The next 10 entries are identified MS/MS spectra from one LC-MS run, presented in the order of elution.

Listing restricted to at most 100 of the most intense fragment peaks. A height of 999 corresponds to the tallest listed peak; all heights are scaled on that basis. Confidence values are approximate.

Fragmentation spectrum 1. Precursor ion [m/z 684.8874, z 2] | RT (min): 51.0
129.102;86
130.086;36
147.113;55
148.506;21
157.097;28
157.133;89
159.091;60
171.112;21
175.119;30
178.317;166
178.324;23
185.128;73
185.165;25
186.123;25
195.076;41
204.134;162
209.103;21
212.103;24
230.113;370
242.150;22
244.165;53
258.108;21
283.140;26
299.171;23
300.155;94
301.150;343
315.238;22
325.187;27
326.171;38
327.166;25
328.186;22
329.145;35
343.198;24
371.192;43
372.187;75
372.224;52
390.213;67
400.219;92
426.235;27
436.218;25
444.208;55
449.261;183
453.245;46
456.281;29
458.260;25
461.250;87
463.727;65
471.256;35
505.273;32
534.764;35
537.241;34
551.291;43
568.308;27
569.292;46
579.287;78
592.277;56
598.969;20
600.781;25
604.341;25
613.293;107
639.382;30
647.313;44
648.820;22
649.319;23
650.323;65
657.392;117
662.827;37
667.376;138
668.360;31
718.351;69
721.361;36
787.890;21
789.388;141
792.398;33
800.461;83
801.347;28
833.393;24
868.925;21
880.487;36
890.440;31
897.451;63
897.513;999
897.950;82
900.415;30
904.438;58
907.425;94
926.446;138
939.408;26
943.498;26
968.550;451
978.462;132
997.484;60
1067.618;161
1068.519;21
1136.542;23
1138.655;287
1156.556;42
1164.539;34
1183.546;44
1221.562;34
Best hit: TQAVAPPVVSGSVR picked at isotope +1
Reliability: 99%
Other candidates: none in contention
Intensity explained: 46%
Bonds covered: 8 of 13
Peak annotations: [(171.112, "int(AV)"), (175.119, "y1"), (212.103, "b2-H2O"), (230.113, "b2"), (242.150, "int(AVA)"), (283.140, "b3-H2O"), (299.171, "int(QAV)"), (301.150, "b3"), (343.198, "int(VVSG)"), (372.224, "a4"), (400.219, "b4"), (449.261, "y9²⁺"), (453.245, "b5-H2O"), (471.256, "b5"), (505.273, "y5"), (568.308, "b6"), (604.341, "y6"), (800.461, "y8"), (880.487, "y9-NH3"), (897.513, "y9"), (968.550, "y10"), (1067.618, "y11"), (1138.655, "y12")]

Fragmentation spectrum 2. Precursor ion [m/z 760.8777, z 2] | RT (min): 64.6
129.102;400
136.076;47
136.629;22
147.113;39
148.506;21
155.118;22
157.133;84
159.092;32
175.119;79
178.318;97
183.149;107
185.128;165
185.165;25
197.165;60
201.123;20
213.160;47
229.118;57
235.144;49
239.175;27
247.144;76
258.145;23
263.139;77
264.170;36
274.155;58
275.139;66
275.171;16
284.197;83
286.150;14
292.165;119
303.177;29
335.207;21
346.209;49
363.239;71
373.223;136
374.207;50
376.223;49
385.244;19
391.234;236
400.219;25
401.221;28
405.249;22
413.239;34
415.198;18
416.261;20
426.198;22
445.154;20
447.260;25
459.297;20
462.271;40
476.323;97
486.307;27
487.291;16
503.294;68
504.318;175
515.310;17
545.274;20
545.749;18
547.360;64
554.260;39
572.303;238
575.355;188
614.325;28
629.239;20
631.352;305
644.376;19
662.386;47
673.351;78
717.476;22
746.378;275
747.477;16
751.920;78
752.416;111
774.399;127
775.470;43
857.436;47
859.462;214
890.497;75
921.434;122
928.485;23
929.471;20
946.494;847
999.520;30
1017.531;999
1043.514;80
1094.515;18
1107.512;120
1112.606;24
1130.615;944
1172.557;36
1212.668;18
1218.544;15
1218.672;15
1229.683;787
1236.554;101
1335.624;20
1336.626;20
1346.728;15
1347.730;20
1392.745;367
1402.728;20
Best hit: ALVEWM[Oxidation]TTPEAQK picked at isotope +1
Reliability: 90%
Other candidates: none in contention
Intensity explained: 20%
Bonds covered: 10 of 12
Peak annotations: [(129.102, "y1-H2O"), (147.113, "y1"), (157.133, "a2"), (159.092, "imm. W"), (185.128, "b2"), (258.145, "y2-NH3"), (275.171, "y2"), (284.197, "b3"), (346.209, "y3"), (385.244, "a4"), (413.239, "b4"), (545.749, "y9-NH3²⁺"), (554.260, "y9²⁺"), (572.303, "y5"), (673.351, "y6"), (774.399, "y7"), (857.436, "y8-CH4SO"), (921.434, "y8"), (1043.514, "y9-CH4SO"), (1107.512, "y9"), (1172.557, "y10-CH4SO"), (1218.544, "y10-H2O"), (1236.554, "y10"), (1335.624, "y11"), (1336.626, "y11 M+1")]

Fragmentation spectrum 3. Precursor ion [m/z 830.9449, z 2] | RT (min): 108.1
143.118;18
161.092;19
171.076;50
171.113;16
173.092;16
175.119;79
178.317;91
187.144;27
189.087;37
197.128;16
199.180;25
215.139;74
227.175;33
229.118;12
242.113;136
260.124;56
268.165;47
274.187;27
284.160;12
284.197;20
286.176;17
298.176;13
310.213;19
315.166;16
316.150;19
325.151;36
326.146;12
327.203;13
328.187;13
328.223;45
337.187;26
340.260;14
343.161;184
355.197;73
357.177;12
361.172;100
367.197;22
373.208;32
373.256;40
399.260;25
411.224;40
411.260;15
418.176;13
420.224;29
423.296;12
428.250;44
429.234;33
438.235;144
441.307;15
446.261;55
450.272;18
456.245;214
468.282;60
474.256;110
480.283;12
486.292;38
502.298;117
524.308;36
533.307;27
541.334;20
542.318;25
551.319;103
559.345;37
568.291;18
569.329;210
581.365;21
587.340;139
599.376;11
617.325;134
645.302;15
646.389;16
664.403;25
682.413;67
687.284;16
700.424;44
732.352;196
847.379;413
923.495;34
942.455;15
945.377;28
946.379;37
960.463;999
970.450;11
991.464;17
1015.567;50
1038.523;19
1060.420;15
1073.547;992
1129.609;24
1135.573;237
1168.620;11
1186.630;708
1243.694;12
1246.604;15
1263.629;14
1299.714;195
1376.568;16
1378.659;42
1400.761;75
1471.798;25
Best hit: TSATLLIIDDDEVVR picked at isotope +1
Reliability: 99%
Other candidates: none in contention
Intensity explained: 77%
Bonds covered: 13 of 14
Peak annotations: [(161.092, "a2"), (171.076, "b2-H2O"), (173.092, "int(AT)"), (175.119, "y1"), (187.144, "int(TL-CO)"), (189.087, "b2"), (197.128, "int(TL-H2O)"), (199.180, "int(LL-CO)"), (215.139, "int(TL)"), (227.175, "int(LL)"), (229.118, "int(ID)"), (242.113, "b3-H2O"), (260.124, "b3"), (268.165, "int(ATL-H2O)"), (274.187, "y2"), (286.176, "int(ATL)"), (310.213, "int(TLL-H2O)"), (328.187, "int(EVV)"), (328.223, "int(TLL)"), (340.260, "int(LLI)"), (343.161, "b4-H2O"), (361.172, "b4"), (373.208, "int(SATL)"), (373.256, "y3"), (399.260, "int(ATLL)"), (441.307, "int(TLLI)"), (446.261, "a5"), (456.245, "b5-H2O"), (474.256, "b5"), (502.298, "y4"), (559.345, "a6"), (569.329, "b6-H2O"), (587.340, "b6"), (617.325, "y5"), (682.413, "b7-H2O"), (700.424, "b7"), (732.352, "y6"), (847.379, "y7"), (942.455, "y8-H2O"), (960.463, "y8"), (1073.547, "y9"), (1168.620, "y10-H2O"), (1186.630, "y10"), (1299.714, "y11"), (1400.761, "y12"), (1471.798, "y13")]

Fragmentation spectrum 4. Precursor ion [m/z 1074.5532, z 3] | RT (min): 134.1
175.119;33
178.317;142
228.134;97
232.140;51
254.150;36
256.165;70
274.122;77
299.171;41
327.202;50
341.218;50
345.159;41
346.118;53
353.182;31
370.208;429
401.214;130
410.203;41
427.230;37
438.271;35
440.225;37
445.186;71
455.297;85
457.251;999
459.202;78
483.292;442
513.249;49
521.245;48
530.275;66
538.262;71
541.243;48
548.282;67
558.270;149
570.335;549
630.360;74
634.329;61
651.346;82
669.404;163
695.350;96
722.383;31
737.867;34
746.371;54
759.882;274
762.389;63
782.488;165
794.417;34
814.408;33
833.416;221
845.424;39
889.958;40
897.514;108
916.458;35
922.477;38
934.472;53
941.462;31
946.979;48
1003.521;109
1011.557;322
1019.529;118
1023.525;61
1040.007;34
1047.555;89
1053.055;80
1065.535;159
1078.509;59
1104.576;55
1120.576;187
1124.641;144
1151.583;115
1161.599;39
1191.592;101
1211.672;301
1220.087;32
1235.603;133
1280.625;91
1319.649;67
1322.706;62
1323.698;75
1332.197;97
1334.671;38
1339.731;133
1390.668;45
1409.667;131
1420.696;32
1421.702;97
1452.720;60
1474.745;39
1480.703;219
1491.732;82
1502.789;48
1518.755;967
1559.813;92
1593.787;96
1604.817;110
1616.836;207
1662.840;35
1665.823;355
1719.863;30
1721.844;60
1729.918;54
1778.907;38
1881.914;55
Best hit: LC[Carbamidomethyl]ANVPSQHAIQTALGGYQSINDLVLPQGR picked at isotope +1
Reliability: 99%
Other candidates: none in contention
Intensity explained: 45%
Bonds covered: 23 of 29
Peak annotations: [(175.119, "y1"), (228.134, "int(IN)"), (232.140, "y2"), (274.122, "b2"), (299.171, "int(ALGG)"), (345.159, "b3"), (346.118, "int(C[Carbamidomethyl]AN)"), (438.271, "int(VLPQ)"), (440.225, "y4-NH3"), (445.186, "int(C[Carbamidomethyl]ANV)"), (457.251, "y4"), (459.202, "b4"), (521.245, "int(PSQHA)"), (530.275, "a5"), (541.243, "b5-NH3"), (558.270, "b5"), (570.335, "y5"), (634.329, "int(PSQHAI)"), (669.404, "y6"), (746.371, "b14²⁺"), (782.488, "y7"), (897.514, "y8"), (941.462, "b18²⁺"), (1011.557, "y9"), (1040.007, "b20-H2O²⁺"), (1078.509, "b10"), (1124.641, "y10"), (1191.592, "b11"), (1211.672, "y11"), (1220.087, "b23²⁺"), (1319.649, "b12"), (1322.706, "y12-NH3"), (1332.197, "y25²⁺"), (1339.731, "y12"), (1420.696, "b13"), (1421.702, "b13 M+1"), (1491.732, "b14"), (1502.789, "y13"), (1559.813, "y14"), (1604.817, "b15"), (1616.836, "y15"), (1729.918, "y16"), (1881.914, "b18")]

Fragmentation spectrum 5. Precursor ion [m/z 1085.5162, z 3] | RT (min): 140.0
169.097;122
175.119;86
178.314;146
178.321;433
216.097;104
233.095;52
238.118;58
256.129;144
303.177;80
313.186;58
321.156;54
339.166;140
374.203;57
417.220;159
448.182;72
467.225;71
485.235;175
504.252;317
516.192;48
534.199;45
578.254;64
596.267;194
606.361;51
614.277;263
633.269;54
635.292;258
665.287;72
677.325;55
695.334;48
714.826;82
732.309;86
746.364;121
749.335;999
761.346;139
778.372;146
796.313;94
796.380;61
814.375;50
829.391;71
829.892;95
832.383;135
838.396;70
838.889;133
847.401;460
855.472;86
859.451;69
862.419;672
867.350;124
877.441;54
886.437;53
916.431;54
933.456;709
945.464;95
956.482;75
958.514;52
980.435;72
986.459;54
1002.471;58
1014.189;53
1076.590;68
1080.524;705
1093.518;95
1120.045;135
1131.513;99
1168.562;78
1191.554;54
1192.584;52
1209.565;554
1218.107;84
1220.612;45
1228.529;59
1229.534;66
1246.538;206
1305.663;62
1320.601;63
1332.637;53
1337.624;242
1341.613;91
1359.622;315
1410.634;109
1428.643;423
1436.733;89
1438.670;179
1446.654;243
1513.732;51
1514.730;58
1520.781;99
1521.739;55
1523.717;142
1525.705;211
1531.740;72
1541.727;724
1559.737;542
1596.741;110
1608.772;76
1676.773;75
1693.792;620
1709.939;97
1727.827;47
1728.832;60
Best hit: EMGSFVLTHEDISIPASTQEFAINMSNQR picked at isotope +2
Reliability: 99%
Other candidates: none in contention
Intensity explained: 69%
Bonds covered: 20 of 28
Peak annotations: [(169.097, "int(PA)"), (175.119, "y1"), (233.095, "a2"), (238.118, "int(PAS-H2O)"), (256.129, "int(PAS)"), (303.177, "y2"), (417.220, "y3"), (485.235, "int(PASTQ)"), (504.252, "y4"), (534.199, "b5-H2O"), (614.277, "int(PASTQE)"), (633.269, "b6-H2O"), (635.292, "y5"), (714.826, "b13-H2O²⁺"), (732.309, "y6-NH3"), (749.335, "y6"), (838.396, "y15-H2O²⁺"), (838.889, "y15-NH3²⁺"), (847.401, "y15²⁺"), (862.419, "y7"), (916.431, "y8-NH3"), (933.456, "y8"), (1002.471, "b9"), (1080.524, "y9"), (1131.513, "b10"), (1191.554, "y10-H2O"), (1209.565, "y10"), (1228.529, "b11-H2O"), (1229.534, "b11-H2O M+1"), (1246.538, "b11"), (1320.601, "y11-NH3"), (1337.624, "y11"), (1341.613, "b12-H2O"), (1359.622, "b12"), (1428.643, "b13-H2O"), (1438.670, "y12"), (1446.654, "b13"), (1525.705, "y13"), (1531.740, "a14"), (1541.727, "b14-H2O"), (1559.737, "b14"), (1596.741, "y14"), (1676.773, "y15-NH3"), (1693.792, "y15"), (1727.827, "b16"), (1728.832, "b16 M+1")]

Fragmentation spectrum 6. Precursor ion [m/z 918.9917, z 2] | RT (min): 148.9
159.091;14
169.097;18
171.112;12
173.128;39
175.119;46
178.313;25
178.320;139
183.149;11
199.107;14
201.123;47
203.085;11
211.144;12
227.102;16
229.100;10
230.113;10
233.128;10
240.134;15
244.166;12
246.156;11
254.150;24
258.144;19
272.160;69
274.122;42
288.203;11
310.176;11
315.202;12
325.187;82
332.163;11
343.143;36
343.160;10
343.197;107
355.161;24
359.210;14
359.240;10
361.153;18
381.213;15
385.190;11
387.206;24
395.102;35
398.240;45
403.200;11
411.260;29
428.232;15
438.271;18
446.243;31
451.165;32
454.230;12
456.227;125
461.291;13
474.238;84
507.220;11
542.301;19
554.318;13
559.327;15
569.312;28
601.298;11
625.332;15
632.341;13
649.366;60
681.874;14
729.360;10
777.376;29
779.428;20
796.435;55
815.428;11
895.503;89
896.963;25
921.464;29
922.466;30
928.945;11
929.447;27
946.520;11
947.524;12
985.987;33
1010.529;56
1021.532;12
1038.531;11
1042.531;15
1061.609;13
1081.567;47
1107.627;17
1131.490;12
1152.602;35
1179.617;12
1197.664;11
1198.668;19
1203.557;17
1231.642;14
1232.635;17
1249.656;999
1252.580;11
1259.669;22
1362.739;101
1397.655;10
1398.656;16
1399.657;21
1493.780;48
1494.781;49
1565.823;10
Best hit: SIAAMLPAADVFPYTIR picked at isotope +1
Reliability: 99%
Other candidates: none in contention
Intensity explained: 69%
Bonds covered: 13 of 16
Peak annotations: [(169.097, "int(PA)"), (173.128, "a2"), (175.119, "y1"), (183.149, "int(LP-CO)"), (201.123, "b2"), (203.085, "int(AM)"), (211.144, "int(LP)"), (240.134, "int(PAA)"), (244.166, "a3"), (254.150, "b3-H2O"), (272.160, "b3"), (274.122, "int(AAM)"), (288.203, "y2"), (315.202, "a4"), (325.187, "b4-H2O"), (343.197, "b4"), (355.161, "int(PAAD)"), (387.206, "int(IAAM)"), (446.243, "a5"), (454.230, "int(PAADV)"), (456.227, "b5-H2O"), (474.238, "b5"), (569.312, "b6-H2O"), (601.298, "int(PAADVF)"), (625.332, "y11²⁺"), (632.341, "y5-NH3"), (649.366, "y5"), (681.874, "y12²⁺"), (796.435, "y6"), (895.503, "y7"), (1010.529, "y8"), (1081.567, "y9"), (1152.602, "y10"), (1231.642, "y11-H2O"), (1232.635, "y11-NH3"), (1249.656, "y11"), (1362.739, "y12"), (1493.780, "y13"), (1494.781, "y13 M+1")]

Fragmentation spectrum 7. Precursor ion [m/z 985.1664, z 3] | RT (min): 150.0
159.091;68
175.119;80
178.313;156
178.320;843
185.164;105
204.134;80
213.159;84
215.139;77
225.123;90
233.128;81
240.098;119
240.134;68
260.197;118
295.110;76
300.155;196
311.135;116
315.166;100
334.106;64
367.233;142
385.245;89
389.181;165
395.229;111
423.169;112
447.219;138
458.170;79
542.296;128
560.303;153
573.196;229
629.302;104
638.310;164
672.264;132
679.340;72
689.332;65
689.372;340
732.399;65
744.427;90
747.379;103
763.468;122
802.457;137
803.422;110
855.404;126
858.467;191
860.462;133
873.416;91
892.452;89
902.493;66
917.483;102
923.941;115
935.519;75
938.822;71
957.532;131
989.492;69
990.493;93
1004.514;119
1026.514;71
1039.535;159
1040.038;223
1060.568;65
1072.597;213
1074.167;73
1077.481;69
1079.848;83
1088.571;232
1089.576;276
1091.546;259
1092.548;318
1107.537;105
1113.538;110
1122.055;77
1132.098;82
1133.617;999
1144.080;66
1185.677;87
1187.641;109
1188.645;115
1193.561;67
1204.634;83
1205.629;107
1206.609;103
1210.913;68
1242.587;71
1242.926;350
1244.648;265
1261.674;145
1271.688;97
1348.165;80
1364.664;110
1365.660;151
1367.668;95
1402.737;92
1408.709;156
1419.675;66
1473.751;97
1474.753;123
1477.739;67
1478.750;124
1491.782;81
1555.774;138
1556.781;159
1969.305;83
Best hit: QQAM[Oxidation]DVLAPHIEQASQVMVNALLNEGK picked at isotope +3
Reliability: 85%
Other candidates: anything else (15%)
Intensity explained: 27%
Bonds covered: 12 of 26
Peak annotations: [(204.134, "y2"), (240.098, "b2-NH3"), (311.135, "b3-NH3"), (315.166, "y3-H2O"), (334.106, "int(AM[Oxidation]D)"), (447.219, "y4"), (458.170, "b4-NH3"), (542.296, "y5-H2O"), (560.303, "y5"), (573.196, "b5-NH3"), (672.264, "b6-NH3"), (744.427, "y7"), (855.404, "b8-H2O"), (858.467, "y8"), (873.416, "b8"), (957.532, "y9"), (1039.535, "y19²⁺"), (1040.038, "y19²⁺ M+1"), (1088.571, "y10"), (1089.576, "y10 M+1"), (1107.537, "b10"), (1187.641, "y11"), (1188.645, "y11 M+1"), (1365.660, "b25-NH3²⁺"), (1402.737, "y13"), (1473.751, "y14"), (1474.753, "y14 M+1")]

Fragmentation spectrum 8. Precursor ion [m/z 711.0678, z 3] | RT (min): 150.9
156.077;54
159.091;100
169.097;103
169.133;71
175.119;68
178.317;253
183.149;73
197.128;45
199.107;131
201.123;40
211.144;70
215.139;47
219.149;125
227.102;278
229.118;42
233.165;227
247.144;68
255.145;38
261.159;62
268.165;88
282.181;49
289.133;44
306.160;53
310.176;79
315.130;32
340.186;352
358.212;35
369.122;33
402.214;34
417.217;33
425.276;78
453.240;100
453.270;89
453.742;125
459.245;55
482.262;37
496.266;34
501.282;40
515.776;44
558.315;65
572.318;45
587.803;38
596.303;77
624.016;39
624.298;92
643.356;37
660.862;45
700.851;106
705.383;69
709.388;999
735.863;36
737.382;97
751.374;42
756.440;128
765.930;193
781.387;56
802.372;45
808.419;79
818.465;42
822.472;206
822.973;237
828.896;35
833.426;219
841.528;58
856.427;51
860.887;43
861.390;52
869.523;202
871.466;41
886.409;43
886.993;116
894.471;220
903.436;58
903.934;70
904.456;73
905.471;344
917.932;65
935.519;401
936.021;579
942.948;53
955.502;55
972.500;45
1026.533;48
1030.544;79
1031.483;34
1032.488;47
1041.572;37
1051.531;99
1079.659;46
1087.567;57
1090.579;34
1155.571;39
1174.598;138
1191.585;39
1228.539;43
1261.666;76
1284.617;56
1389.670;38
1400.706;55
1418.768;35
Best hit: FIPELLPLFAPNVNSFRR picked at isotope +1
Reliability: 90%
Other candidates: none in contention
Intensity explained: 37%
Bonds covered: 8 of 17
Peak annotations: [(175.119, "y1"), (233.165, "a2"), (261.159, "b2"), (340.186, "y5²⁺"), (358.212, "b3"), (453.270, "int(IPEL)"), (624.016, "y16³⁺"), (660.862, "y11²⁺"), (709.388, "y12²⁺"), (765.930, "y13²⁺"), (822.472, "y14²⁺"), (822.973, "y14²⁺ M+1"), (886.993, "y15²⁺"), (935.519, "y16²⁺"), (936.021, "y16²⁺ M+1"), (972.500, "y8-NH3")]

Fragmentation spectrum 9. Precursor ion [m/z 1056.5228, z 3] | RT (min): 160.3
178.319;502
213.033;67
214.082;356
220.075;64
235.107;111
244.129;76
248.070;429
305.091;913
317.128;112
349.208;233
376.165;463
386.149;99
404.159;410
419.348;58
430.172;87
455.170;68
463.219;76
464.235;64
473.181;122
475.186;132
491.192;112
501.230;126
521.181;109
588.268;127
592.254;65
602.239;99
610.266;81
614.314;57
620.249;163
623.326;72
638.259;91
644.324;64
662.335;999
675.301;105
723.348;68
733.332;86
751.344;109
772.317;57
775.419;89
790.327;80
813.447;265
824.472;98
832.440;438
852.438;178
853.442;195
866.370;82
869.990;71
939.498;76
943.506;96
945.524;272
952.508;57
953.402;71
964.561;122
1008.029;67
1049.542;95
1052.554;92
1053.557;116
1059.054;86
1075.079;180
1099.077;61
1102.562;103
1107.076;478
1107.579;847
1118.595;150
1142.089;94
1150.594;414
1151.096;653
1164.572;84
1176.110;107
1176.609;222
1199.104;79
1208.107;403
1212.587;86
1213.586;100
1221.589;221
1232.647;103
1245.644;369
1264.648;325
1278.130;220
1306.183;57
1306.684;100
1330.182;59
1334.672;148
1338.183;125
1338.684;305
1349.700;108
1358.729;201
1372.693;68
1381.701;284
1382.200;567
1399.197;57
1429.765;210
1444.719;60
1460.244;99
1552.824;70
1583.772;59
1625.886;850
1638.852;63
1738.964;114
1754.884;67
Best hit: SC[Carbamidomethyl]GVSFLDSPTEM[Oxidation]LPVALHYLGLPTDTTK picked at isotope +2
Reliability: 99%
Other candidates: none in contention
Intensity explained: 76%
Bonds covered: 21 of 28
Peak annotations: [(220.075, "a2"), (235.107, "int(SF)"), (244.129, "int(GVS)"), (248.070, "b2"), (305.091, "b3"), (317.128, "int(C[Carbamidomethyl]GV)"), (349.208, "y3"), (376.165, "a4"), (386.149, "b4-H2O"), (404.159, "b4"), (463.219, "int(SFLD)"), (464.235, "y4"), (473.181, "b5-H2O"), (475.186, "int(PTEM[Oxidation])"), (491.192, "b5"), (588.268, "int(PTEM[Oxidation]L)"), (610.266, "a6"), (620.249, "b6-H2O"), (623.326, "y11²⁺"), (638.259, "b6"), (644.324, "y6-H2O"), (662.335, "y6"), (723.348, "a7"), (733.332, "b7-H2O"), (751.344, "b7"), (775.419, "y7"), (813.447, "y15²⁺"), (832.440, "y8"), (866.370, "b8"), (869.990, "y16²⁺"), (943.506, "y17²⁺"), (945.524, "y9"), (953.402, "b9"), (1008.029, "y18²⁺"), (1049.542, "y19-H2O²⁺"), (1075.079, "y20-CH4SO²⁺"), (1107.076, "y20²⁺"), (1107.579, "y20²⁺ M+1"), (1118.595, "y21-CH4SO²⁺"), (1142.089, "y21-NH3²⁺"), (1150.594, "y21²⁺"), (1151.096, "y21²⁺ M+1"), (1176.110, "y22-CH4SO²⁺"), (1176.609, "y22-CH4SO²⁺ M+1"), (1199.104, "y22-H2O²⁺"), (1208.107, "y22²⁺"), (1232.647, "y23-CH4SO²⁺"), (1245.644, "y11"), (1264.648, "y23²⁺"), (1306.183, "y24-CH4SO²⁺"), (1306.684, "y24-CH4SO²⁺ M+1"), (1338.183, "y24²⁺"), (1338.684, "y24²⁺ M+1"), (1349.700, "y25-CH4SO²⁺"), (1358.729, "y12"), (1372.693, "y25-H2O²⁺"), (1381.701, "y25²⁺"), (1382.200, "y25²⁺ M+1"), (1429.765, "y13"), (1625.886, "y15"), (1738.964, "y16")]

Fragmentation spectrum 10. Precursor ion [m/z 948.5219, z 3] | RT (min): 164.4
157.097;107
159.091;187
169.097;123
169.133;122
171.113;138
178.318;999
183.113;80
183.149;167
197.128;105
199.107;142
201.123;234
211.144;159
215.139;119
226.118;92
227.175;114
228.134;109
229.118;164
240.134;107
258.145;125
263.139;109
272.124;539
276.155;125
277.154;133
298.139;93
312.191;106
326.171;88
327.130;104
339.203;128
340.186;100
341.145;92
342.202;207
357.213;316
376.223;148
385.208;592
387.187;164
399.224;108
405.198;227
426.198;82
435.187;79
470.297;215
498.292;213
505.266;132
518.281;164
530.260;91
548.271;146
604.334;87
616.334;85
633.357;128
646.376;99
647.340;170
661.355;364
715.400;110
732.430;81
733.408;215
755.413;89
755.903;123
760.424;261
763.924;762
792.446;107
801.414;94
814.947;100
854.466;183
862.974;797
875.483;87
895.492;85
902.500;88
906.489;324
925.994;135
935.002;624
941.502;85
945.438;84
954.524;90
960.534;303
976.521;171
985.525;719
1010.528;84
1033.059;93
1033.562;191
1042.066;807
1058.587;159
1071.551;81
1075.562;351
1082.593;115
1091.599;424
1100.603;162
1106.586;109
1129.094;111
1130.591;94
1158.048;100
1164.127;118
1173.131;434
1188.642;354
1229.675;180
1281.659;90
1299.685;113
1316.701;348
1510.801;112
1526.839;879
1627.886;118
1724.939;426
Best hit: GVDILYVLTGSPTPIQLDNLSKIEEK picked at isotope +1
Reliability: 99%
Other candidates: none in contention
Intensity explained: 77%
Bonds covered: 22 of 25
Peak annotations: [(157.097, "b2"), (171.113, "int(PT-CO)"), (183.113, "int(LS-H2O)"), (183.149, "int(PI-CO)"), (197.128, "int(LT-H2O)"), (199.107, "int(PT)"), (201.123, "int(LS)"), (211.144, "int(PI)"), (215.139, "int(LT)"), (227.175, "int(IL)"), (228.134, "int(NL)"), (229.118, "int(DI)"), (258.145, "y2-H2O"), (263.139, "int(YV)"), (272.124, "b3"), (276.155, "y2"), (277.154, "int(LY)"), (312.191, "int(TPI)"), (339.203, "int(PIQ)"), (342.202, "int(DIL)"), (357.213, "a4"), (376.223, "int(LYV)"), (385.208, "b4"), (387.187, "y3-H2O"), (405.198, "y3"), (470.297, "a5"), (498.292, "b5"), (505.266, "int(DILY)"), (518.281, "y4"), (633.357, "a6"), (646.376, "y5"), (661.355, "b6"), (715.400, "y12²⁺"), (732.430, "a7"), (733.408, "y6"), (755.413, "y13-NH3²⁺"), (760.424, "b7"), (763.924, "y13²⁺"), (854.466, "y15-NH3²⁺"), (862.974, "y15²⁺"), (906.489, "y16²⁺"), (925.994, "y17-H2O²⁺"), (935.002, "y17²⁺"), (960.534, "y8"), (976.521, "y18-H2O²⁺"), (985.525, "y18²⁺"), (1033.059, "y19-H2O²⁺"), (1033.562, "y19-NH3²⁺"), (1042.066, "y19²⁺"), (1075.562, "y9"), (1082.593, "y20-H2O²⁺"), (1091.599, "y20²⁺"), (1100.603, "b11-H2O"), (1164.127, "y21-H2O²⁺"), (1173.131, "y21²⁺"), (1188.642, "y10"), (1229.675, "y22²⁺"), (1299.685, "y11-NH3"), (1316.701, "b13"), (1526.839, "b15"), (1627.886, "y14"), (1724.939, "y15")]

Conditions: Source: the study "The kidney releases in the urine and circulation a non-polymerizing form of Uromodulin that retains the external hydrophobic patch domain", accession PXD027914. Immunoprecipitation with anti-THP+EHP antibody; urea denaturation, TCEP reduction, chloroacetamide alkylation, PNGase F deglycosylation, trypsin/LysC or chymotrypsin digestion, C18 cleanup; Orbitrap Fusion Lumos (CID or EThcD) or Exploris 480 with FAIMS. The digestion used trypsin. The experiment used HCD for fragmentation.